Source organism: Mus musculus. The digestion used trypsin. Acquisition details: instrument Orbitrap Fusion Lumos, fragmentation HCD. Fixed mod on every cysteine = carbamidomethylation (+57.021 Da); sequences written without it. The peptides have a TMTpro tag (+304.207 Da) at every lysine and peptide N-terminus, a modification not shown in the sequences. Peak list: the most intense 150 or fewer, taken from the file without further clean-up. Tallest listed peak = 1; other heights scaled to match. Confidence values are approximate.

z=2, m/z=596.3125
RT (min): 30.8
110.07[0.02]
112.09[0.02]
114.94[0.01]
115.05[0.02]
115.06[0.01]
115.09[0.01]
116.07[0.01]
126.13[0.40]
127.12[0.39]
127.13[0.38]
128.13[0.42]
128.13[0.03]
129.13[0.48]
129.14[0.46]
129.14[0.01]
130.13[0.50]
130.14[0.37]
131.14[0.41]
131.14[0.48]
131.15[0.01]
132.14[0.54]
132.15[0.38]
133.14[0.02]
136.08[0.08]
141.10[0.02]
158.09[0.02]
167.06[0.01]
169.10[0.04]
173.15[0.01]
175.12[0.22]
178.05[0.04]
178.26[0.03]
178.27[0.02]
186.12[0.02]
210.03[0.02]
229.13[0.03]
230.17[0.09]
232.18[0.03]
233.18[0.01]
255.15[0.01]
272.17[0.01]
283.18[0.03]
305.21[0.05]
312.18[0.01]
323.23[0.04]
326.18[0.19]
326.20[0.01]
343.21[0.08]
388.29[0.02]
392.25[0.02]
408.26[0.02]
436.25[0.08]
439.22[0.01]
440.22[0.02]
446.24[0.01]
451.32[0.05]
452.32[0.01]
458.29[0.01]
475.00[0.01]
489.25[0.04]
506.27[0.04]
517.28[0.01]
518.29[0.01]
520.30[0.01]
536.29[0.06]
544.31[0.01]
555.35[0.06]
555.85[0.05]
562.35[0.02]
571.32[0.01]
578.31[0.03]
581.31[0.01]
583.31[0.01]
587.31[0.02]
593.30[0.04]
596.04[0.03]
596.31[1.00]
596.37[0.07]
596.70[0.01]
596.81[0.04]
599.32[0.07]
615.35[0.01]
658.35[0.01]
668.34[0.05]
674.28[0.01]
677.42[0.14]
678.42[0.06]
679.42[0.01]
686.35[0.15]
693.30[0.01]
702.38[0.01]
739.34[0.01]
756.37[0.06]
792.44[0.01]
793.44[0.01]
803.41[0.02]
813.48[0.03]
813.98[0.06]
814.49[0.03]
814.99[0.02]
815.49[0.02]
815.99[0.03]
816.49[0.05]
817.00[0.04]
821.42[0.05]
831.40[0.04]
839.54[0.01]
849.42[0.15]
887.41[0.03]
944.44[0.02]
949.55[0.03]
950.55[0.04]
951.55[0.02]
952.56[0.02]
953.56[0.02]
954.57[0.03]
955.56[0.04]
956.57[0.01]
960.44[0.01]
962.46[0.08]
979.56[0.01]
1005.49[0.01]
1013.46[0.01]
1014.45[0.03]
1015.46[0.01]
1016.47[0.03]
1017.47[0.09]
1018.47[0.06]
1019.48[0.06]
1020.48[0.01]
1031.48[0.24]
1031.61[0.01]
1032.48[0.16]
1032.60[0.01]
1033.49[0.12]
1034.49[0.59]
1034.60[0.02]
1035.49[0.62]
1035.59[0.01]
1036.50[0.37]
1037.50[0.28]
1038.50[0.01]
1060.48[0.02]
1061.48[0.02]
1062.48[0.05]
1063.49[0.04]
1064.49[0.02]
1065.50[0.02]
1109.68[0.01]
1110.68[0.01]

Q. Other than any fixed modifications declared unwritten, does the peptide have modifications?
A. The answer is no.

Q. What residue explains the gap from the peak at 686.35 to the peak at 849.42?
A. The separation is 163.07, consistent with tyrosine (Y) at residue mass 163.06.

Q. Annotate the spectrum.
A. 175.12 -> y1 | 343.21 -> y3 | 506.27 -> y4 | 593.30 -> y5 | 756.37 -> y6 | 436.25 -> b1 | 599.32 -> b2 | 686.35 -> b3 | 849.42 -> b4 | 158.09 -> y1-NH3 | 229.13 -> y2-NH3 | 326.18 -> y3-NH3 | 489.25 -> y4-NH3 | 739.34 -> y6-NH3 | 581.31 -> b2-H2O | 668.34 -> b3-H2O | 831.40 -> b4-H2O | 408.26 -> a1 | 571.32 -> a2 | 658.35 -> a3 | 821.42 -> a4 | 587.31 -> precursor-H2O(2+) | 596.31 -> precursor(2+) | 112.09 -> immonium R-NH3 | 136.08 -> immonium Y | 305.21 -> tag ion | 126.13 -> reporter | 127.12 -> reporter | 127.13 -> reporter | 128.13 -> reporter | 128.13 -> reporter | 129.13 -> reporter | 129.14 -> reporter | 129.14 -> reporter | 130.13 -> reporter | 130.14 -> reporter | 131.14 -> reporter | 131.14 -> reporter | 131.15 -> reporter | 132.14 -> reporter | 132.15 -> reporter | 133.14 -> reporter | 596.81 -> precursor(2+) M+1

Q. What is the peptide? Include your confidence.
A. MYSYPAR
Confidence: 0.99
Runners-up: none in contention

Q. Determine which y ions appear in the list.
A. y1, y3, y4, y5 and y6.

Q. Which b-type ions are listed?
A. b1, b2, b3 and b4.

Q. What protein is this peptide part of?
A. Heterogeneous nuclear ribonucleoproteins C1/C2 (Hnrnpc, Q9Z204), residues 136 to 142.